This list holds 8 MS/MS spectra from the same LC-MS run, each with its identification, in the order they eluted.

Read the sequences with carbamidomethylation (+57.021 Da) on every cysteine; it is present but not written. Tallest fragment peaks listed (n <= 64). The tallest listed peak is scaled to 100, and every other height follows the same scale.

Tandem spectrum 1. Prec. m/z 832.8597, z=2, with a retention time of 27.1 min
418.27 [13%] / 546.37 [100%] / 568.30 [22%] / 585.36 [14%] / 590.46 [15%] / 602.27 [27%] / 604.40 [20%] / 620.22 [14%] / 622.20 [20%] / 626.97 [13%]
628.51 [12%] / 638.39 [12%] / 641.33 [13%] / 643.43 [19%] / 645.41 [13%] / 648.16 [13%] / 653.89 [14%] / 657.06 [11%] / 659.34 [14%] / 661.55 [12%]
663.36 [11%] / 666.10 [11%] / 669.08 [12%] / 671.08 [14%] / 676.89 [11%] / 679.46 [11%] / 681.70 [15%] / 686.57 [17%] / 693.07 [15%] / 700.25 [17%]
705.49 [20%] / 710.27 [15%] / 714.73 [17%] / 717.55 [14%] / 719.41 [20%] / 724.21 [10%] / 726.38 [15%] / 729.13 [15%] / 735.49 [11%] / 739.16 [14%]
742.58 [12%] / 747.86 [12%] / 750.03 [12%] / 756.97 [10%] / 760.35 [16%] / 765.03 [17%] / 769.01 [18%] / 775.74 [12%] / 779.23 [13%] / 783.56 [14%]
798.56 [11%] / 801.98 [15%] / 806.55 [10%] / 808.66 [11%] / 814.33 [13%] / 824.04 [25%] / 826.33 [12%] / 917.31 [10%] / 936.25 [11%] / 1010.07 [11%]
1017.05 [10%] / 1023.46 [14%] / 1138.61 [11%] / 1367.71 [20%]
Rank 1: HCTQDSNEMTRTGK, fairly high, 90%
Mods: only the fixed ones; Formula: C63H105N23O26S2; Monoisotopic mass: 1663.7043 Da; Backbone bonds with an ion: 4 of 13
Peaks accounted for:
| m/z | ion |
|---|---|
| 729.13 | b6 |
| 824.04 | parent-H2O^2 |
| 936.25 | y8 |
| 1023.46 | y9 |
| 1138.61 | y10 |
| 1367.71 | y12 |

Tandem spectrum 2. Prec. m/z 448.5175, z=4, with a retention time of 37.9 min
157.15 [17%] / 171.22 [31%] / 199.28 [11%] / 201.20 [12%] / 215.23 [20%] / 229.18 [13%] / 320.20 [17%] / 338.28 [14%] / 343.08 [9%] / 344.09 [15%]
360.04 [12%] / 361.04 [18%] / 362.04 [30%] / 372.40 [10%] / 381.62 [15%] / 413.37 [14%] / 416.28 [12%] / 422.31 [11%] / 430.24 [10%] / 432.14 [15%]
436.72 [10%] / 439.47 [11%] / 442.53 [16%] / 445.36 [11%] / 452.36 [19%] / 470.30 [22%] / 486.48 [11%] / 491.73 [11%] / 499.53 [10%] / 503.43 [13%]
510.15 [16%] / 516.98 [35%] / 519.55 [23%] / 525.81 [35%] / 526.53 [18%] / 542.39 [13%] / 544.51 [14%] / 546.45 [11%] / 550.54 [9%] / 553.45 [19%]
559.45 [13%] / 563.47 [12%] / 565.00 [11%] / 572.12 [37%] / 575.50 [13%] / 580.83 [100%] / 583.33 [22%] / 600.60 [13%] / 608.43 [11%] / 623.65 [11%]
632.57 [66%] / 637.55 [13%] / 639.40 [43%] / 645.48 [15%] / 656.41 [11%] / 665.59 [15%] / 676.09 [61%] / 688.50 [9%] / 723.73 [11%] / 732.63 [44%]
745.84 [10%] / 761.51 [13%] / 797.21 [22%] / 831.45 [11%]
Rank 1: VVELSPERHVVTKAVK, high, 99%
Mods: none; Formula: C80H139N23O23; Monoisotopic mass: 1790.0414 Da; Backbone bonds with an ion: 8 of 15
Peaks accounted for:
| m/z | ion |
|---|---|
| 171.22 | a2 |
| 199.28 | b2 |
| 229.18 | y2-NH3 |
| 445.36 | y4 |
| 519.55 | y9^2 |
| 546.45 | y5 |
| 565.00 | b10-H2O^2 or y15^3 |
| 623.65 | b11^2 or y11-H2O^2 |
| 632.57 | y11^2 |
| 645.48 | y6 |
| 676.09 | y12^2 |
| 732.63 | y13^2 |
| 797.21 | y14^2 |

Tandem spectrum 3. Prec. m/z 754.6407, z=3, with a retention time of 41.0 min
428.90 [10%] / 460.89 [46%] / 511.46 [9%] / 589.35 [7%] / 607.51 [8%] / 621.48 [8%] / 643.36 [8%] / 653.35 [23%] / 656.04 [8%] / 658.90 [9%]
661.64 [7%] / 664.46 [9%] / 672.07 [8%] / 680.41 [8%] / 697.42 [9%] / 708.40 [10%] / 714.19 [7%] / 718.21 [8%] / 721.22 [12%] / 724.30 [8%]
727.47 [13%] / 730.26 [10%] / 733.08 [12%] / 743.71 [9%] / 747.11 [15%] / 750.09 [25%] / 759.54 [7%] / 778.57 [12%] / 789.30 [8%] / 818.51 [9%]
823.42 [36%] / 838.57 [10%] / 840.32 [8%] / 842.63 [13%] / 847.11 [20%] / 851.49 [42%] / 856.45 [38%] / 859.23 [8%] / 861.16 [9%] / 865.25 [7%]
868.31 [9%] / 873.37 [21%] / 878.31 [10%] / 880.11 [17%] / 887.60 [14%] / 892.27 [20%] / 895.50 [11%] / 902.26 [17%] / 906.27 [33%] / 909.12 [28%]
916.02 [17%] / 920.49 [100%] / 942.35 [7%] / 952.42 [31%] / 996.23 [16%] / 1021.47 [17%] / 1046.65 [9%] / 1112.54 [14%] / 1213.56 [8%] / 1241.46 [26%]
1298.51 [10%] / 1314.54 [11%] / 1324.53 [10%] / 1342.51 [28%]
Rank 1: YCRDIDECETPGICM[Oxidation]NGR, fairly high, 90%
Mods: oxidation on M15; Formula: C88H140N28O34S4; Monoisotopic mass: 2260.8970 Da; Backbone bonds with an ion: 6 of 17
Peaks accounted for:
| m/z | ion |
|---|---|
| 460.89 | y8^2 |
| 511.46 | y9^2 |
| 621.48 | b9^2 |
| 653.35 | y5 |
| 656.04 | y11^2 |
| 672.07 | b10^2 |
| 680.41 | a5 |
| 708.40 | b5 |
| 823.42 | y7 or b6 |
| 920.49 | y8 |
| 952.42 | b7 |
| 1021.47 | y9 |
| 1112.54 | b8 |
| 1213.56 | a9 |
| 1241.46 | b9 |
| 1324.53 | b10-H2O |
| 1342.51 | b10 |

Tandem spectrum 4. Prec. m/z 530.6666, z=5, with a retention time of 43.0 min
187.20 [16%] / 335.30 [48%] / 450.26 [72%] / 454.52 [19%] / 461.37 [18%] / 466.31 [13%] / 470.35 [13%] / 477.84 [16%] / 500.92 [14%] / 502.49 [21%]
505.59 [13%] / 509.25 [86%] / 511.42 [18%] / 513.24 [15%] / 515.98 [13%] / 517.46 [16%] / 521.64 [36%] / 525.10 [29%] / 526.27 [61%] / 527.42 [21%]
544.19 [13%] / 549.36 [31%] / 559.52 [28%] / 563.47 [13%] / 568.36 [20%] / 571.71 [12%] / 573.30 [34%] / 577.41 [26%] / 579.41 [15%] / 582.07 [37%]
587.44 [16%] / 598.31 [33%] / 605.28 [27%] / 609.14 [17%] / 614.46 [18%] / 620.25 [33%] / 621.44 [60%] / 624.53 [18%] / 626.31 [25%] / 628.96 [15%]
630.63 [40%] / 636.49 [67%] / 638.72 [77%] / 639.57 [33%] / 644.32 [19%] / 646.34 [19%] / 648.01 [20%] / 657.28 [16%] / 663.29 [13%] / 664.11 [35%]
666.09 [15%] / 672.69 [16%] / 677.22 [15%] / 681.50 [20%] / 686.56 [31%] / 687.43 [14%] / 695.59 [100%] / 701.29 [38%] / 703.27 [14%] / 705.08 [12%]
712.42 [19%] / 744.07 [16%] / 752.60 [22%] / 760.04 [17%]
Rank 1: RGAKPPSPEELNLPKDEAGNVDCR, high, 99%
Mods: only the fixed ones; Formula: C110H181N35O39S; Monoisotopic mass: 2648.2977 Da; Backbone bonds with an ion: 8 of 23
Peaks accounted for:
| m/z | ion |
|---|---|
| 335.30 | y2 |
| 450.26 | y3 |
| 549.36 | y4 |
| 582.07 | b11^2 |
| 638.72 | b12^2 |
| 663.29 | y5 |
| 695.59 | b13^2 |
| 701.29 | b20^3 |
| 744.07 | b14^2 |

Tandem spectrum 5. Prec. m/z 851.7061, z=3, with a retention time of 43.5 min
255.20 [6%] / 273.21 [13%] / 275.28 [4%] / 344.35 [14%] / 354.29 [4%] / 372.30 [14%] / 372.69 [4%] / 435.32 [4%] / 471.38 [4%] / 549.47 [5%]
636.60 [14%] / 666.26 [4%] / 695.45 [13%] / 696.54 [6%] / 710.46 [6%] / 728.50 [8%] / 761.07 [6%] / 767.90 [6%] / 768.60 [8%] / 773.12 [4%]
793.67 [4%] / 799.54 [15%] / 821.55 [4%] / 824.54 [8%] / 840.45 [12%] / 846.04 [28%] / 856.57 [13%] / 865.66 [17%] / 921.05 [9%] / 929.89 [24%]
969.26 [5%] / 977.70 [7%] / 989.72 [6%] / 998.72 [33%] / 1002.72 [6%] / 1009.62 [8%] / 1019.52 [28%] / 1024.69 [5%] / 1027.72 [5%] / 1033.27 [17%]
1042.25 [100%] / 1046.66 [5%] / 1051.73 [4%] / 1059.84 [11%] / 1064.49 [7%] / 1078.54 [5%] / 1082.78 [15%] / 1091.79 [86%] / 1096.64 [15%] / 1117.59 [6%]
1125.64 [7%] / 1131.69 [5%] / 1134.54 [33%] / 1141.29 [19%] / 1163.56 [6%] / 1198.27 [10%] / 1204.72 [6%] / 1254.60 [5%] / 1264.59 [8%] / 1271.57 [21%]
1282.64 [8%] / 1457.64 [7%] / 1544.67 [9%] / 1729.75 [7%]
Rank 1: GTNVVSHEGQSWHDYCFNCKK, high, 99%
Mods: only the fixed ones; Formula: C109H157N33O35S2; Monoisotopic mass: 2552.0961 Da; Backbone bonds with an ion: 15 of 20
Peaks accounted for:
| m/z | ion |
|---|---|
| 255.20 | b3-H2O |
| 273.21 | b3 |
| 275.28 | y2 |
| 344.35 | a4 |
| 354.29 | b4-H2O |
| 372.30 | b4 |
| 435.32 | y3 |
| 471.38 | b5 |
| 549.47 | y4 |
| 636.60 | y9^2 |
| 695.45 | b7 |
| 710.46 | b13^2 |
| 767.90 | b14^2 |
| 773.12 | y11^2 |
| 824.54 | b8 |
| 840.45 | b15-H2O^2 |
| 846.04 | parent-H2O^3 |
| 856.57 | y6 or y13-H2O^2 |
| 865.66 | y13^2 |
| 998.72 | y15^2 |
| 1009.62 | b10 |
| 1019.52 | y7 |
| 1042.25 | y16^2 |
| 1059.84 | b18^2 |
| 1078.54 | b11-H2O |
| 1082.78 | y17-H2O^2 |
| 1091.79 | y17^2 |
| 1096.64 | b11 |
| 1117.59 | y8-NH3 |
| 1134.54 | y8 |
| 1141.29 | y18^2 |
| 1198.27 | y19^2 |
| 1254.60 | y9-NH3 |
| 1264.59 | b12-H2O |
| 1271.57 | y9 |
| 1282.64 | b12 |
| 1457.64 | y10 |
| 1544.67 | y11 |
| 1729.75 | y13 |

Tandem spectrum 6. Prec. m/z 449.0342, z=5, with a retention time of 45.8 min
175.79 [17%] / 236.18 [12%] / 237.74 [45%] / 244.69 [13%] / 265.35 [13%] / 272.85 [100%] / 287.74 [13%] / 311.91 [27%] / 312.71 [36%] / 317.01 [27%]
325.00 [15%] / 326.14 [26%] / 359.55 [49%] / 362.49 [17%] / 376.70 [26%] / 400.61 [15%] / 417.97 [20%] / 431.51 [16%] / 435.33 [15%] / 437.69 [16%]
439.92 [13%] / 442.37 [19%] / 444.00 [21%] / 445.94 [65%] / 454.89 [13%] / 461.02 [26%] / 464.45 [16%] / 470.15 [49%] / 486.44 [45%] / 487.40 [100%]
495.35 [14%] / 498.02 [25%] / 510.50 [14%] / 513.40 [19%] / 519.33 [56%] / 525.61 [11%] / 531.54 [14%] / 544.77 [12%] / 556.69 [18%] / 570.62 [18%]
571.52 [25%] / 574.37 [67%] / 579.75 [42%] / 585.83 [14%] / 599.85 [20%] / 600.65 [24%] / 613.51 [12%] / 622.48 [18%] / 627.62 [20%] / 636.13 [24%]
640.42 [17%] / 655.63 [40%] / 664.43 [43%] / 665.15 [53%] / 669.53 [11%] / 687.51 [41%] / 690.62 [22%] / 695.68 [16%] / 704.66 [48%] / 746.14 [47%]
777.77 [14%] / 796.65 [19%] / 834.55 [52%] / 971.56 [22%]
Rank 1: RSDKYTYENLHFLSSKPR, high, 99%
Mods: none; Formula: C100H153N29O30; Monoisotopic mass: 2240.1338 Da; Backbone bonds with an ion: 8 of 17
Peaks accounted for:
| m/z | ion |
|---|---|
| 287.74 | y5^2 |
| 417.97 | y7^2 |
| 470.15 | b11^3 |
| 486.44 | y8^2 |
| 487.40 | y4 or b4 |
| 498.02 | y12^3 |
| 519.33 | b12^3 |
| 574.37 | y5 |
| 585.83 | y14^3 or b14^3 |
| 599.85 | y10^2 |
| 636.13 | b10^2 |
| 664.43 | y11^2 |
| 669.53 | y6-H2O |
| 687.51 | y6 |
| 704.66 | b11^2 |
| 746.14 | y12^2 |
| 796.65 | y13^2 |
| 834.55 | y7 |
| 971.56 | y8 |

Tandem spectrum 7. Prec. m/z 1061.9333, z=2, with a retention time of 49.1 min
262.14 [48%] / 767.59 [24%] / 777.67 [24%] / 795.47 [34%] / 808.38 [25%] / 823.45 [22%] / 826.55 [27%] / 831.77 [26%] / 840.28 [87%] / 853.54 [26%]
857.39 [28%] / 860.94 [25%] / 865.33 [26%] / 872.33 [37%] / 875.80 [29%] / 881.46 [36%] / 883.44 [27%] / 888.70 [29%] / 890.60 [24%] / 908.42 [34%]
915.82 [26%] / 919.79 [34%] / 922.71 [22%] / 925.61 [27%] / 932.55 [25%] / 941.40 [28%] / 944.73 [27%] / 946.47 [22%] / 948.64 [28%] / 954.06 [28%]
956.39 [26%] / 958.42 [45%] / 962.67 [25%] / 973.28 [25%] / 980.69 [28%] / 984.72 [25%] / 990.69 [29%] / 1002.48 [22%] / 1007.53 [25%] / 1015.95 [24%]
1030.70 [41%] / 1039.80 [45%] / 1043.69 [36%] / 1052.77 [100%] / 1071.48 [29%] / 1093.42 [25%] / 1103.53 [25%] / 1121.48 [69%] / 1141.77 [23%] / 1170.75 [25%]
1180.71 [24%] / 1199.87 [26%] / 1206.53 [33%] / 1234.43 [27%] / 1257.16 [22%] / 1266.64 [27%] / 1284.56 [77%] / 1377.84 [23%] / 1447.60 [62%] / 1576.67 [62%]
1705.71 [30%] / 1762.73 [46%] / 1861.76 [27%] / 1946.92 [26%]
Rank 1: NVDGNSAHYYYYEEGVDQ, high, 99%
Mods: none; Formula: C93H123N23O35; Monoisotopic mass: 2121.8552 Da; Backbone bonds with an ion: 9 of 17
Peaks accounted for:
| m/z | ion |
|---|---|
| 262.14 | y2 |
| 795.47 | b8 |
| 853.54 | b14^2 |
| 941.40 | b9-NH3 |
| 946.47 | y16-H2O^2 |
| 958.42 | b9 |
| 1002.48 | y8 |
| 1052.77 | parent-H2O^2 |
| 1103.53 | b10-H2O |
| 1121.48 | b10 |
| 1266.64 | b11-H2O |
| 1284.56 | b11 |
| 1447.60 | b12 |
| 1576.67 | b13 |
| 1705.71 | b14 |
| 1762.73 | b15 |
| 1861.76 | b16 |

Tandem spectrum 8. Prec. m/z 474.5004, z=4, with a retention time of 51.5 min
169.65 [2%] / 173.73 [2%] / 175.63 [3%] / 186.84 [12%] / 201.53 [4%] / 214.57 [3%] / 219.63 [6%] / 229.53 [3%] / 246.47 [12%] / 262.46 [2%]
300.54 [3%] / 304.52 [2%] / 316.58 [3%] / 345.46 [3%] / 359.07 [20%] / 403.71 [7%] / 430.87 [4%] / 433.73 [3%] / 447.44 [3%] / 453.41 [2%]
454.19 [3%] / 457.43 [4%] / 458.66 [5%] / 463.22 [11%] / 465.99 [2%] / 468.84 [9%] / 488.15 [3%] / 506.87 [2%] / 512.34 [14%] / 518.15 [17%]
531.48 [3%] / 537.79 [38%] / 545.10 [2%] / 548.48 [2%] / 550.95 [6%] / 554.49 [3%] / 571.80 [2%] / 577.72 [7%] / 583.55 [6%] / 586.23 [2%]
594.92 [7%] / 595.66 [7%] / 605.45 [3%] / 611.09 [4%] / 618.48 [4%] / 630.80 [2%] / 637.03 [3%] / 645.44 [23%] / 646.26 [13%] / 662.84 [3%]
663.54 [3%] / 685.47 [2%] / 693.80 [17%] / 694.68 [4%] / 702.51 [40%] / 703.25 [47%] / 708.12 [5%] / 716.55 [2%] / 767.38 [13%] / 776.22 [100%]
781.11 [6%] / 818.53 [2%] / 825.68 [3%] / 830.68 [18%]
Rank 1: MNVFNTDVRSLSKVER, high, 99%
Mods: none; Formula: C80H135N25O26S; Monoisotopic mass: 1893.9731 Da; Backbone bonds with an ion: 8 of 15
Peaks accounted for:
| m/z | ion |
|---|---|
| 468.84 | y12^3 |
| 537.79 | y9^2 |
| 594.92 | y10^2 |
| 618.48 | y5 |
| 645.44 | y11^2 |
| 693.80 | y12-H2O^2 or y12-NH3^2 |
| 702.51 | y12^2 |
| 767.38 | y13-NH3^2 or y13-H2O^2 |
| 776.22 | y13^2 |
| 818.53 | y7 |
| 825.68 | y14^2 |

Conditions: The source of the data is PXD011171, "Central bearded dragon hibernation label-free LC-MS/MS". This sample is of Pogona vitticeps origin. Tissue homogenized in RIPA buffer with protease inhibitors, trypsin digestion, nanoLC C18 60 min gradient, Orbitrap Fusion Lumos positive DDA, HCD with ion-trap MS2, label-free quantification, Mascot search. Proteolysis: trypsin. Instrument of acquisition: Orbitrap Fusion Lumos. Fragment tolerance: 0.5 m/z.